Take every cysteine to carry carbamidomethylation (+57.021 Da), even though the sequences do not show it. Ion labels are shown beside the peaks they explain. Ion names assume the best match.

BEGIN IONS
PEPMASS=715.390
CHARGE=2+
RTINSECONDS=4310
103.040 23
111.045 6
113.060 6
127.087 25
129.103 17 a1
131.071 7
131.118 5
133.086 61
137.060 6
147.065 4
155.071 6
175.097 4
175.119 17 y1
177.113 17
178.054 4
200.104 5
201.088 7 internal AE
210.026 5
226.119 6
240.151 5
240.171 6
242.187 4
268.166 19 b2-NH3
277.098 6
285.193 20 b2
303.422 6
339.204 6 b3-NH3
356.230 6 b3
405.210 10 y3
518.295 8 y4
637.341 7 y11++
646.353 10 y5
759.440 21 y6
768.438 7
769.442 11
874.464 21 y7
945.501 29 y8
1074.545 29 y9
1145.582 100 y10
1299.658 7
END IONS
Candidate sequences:
1. [+43.0058]-IKAEADIQITER - 0.60
2. IK[+43.0058]AEADIQITER - 0.25
3. something unlisted - 0.15
The fragments leave the site open.
Protein match: Periplasmic heavy metal sensor (NITINOP_2655, A0A0S4KYV7); Protein positions: 89-100; Organism: Candidatus Nitrospira

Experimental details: Source species: Candidatus Nitrospira inopinata. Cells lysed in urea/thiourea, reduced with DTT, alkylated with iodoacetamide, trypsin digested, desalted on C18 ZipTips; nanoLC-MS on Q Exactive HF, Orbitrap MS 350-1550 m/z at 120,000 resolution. Proteins were subjected to digestion with trypsin. Instrument used: Q Exactive HF. Fragmentation used: HCD.